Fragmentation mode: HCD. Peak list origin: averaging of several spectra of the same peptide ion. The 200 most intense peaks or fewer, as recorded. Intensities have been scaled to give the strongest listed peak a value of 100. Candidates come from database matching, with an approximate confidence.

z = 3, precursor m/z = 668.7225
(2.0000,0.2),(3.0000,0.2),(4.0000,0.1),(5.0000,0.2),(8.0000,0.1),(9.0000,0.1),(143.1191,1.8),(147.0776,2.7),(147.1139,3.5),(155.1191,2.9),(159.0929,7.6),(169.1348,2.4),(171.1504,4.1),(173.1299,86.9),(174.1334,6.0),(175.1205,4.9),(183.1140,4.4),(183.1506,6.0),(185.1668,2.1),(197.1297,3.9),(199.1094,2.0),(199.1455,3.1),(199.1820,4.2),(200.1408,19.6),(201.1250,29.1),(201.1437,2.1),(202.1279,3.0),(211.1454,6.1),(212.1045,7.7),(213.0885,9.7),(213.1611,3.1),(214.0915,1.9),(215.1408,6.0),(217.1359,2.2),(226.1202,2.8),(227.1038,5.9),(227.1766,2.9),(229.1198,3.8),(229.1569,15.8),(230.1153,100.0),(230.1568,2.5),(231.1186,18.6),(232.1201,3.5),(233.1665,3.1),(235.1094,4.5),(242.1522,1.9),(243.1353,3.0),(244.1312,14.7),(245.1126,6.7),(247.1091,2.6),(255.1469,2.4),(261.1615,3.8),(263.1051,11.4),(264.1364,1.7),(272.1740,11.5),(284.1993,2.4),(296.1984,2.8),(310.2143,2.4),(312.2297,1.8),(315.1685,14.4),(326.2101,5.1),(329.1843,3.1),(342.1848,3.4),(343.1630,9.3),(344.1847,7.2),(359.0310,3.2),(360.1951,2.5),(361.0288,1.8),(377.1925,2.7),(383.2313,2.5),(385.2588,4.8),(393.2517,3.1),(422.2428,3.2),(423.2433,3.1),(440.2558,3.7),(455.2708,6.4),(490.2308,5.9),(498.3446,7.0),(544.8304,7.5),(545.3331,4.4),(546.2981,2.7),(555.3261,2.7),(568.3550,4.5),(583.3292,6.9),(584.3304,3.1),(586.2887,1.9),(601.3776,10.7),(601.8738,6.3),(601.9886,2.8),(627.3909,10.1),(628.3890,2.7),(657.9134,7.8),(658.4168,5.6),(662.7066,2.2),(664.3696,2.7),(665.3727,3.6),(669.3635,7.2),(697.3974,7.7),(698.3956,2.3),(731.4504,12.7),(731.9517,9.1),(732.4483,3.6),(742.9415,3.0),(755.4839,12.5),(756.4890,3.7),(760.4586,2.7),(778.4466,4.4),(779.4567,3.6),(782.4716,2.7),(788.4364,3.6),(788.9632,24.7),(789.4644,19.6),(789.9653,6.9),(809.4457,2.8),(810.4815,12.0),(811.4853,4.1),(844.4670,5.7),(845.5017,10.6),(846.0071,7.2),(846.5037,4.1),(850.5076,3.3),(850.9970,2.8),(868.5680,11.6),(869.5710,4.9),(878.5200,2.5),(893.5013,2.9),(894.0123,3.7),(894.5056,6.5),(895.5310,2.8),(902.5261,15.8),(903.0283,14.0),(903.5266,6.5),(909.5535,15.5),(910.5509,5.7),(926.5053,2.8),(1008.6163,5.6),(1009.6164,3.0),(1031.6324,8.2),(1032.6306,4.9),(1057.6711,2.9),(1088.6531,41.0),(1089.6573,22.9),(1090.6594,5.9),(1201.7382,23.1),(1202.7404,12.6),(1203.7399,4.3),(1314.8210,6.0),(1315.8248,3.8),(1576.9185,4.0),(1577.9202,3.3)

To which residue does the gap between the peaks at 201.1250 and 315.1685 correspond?
The two peaks differ by 114.0435; this matches asparagine (N), residue mass 114.0429.

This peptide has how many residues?
17 amino acid residues.

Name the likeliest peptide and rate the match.
SLNIDFLLGYLKELLPR, probability 99%

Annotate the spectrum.
- y1, 175.1205
- y2, 272.1740
- y3, 385.2588
- y4, 498.3446
- y5, 627.3909
- y6, 755.4839
- y7, 868.5680
- y8, 1031.6324
- y9, 1088.6531
- y9++, 544.8304
- y10, 1201.7382
- y10++, 601.3776
- y11, 1314.8210
- y11++, 657.9134
- y12++, 731.4504
- y13, 1576.9185
- y13++, 788.9632
- y14++, 845.5017
- y15++, 902.5261
- b2, 201.1250
- b3, 315.1685
- y2-NH3, 255.1469
- y15-NH3++, 894.0123
- b2-H2O, 183.1140
- a2, 173.1299
- LP-CO internal, 183.1506
- LL-CO internal, 199.1820
- LP internal, 211.1454
- EL-CO internal, 215.1408
- LL internal, 227.1766
- ID internal, 229.1198
- FL-CO internal, 233.1665
- DF-CO internal, 235.1094
- EL internal, 243.1353
- FL internal, 261.1615
- DF internal, 263.1051
- LLG internal, 284.1993
- NID internal, 343.1630
- NIDF internal, 490.2308
- a2 M+1, 174.1334
- b2 M+1, 202.1279
- y9++ M+1, 545.3331
- y10++ M+1, 601.8738
- y5 M+1, 628.3890
- y11++ M+1, 658.4168
- y12++ M+1, 731.9517
- y12++ M+2, 732.4483
- y6 M+1, 756.4890
- y13++ M+1, 789.4644
- y13++ M+2, 789.9653
- y14++ M+1, 846.0071
- y14++ M+2, 846.5037
- y7 M+1, 869.5710
- y15-NH3++ M+1, 894.5056
- y15++ M+1, 903.0283
- y15++ M+2, 903.5266
- y8 M+1, 1032.6306
- y9 M+1, 1089.6573
- y9 M+2, 1090.6594
- y10 M+1, 1202.7404
- y10 M+2, 1203.7399
- y11 M+1, 1315.8248
- y13 M+1, 1577.9202

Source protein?
ATP-dependent RNA helicase HrpA (hrpA, P43329), residues 203 to 219.

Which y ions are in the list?
y1, y2, y3, y4, y5, y6, y7, y8, y9, y10, y11, y12, y13, y14 and y15.

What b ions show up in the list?
b2 and b3.

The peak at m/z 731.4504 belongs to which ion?
The ion observed at m/z 731.4504 is y12++. It represents the last 12 residues (FLLGYLKELLPR), charge 2+.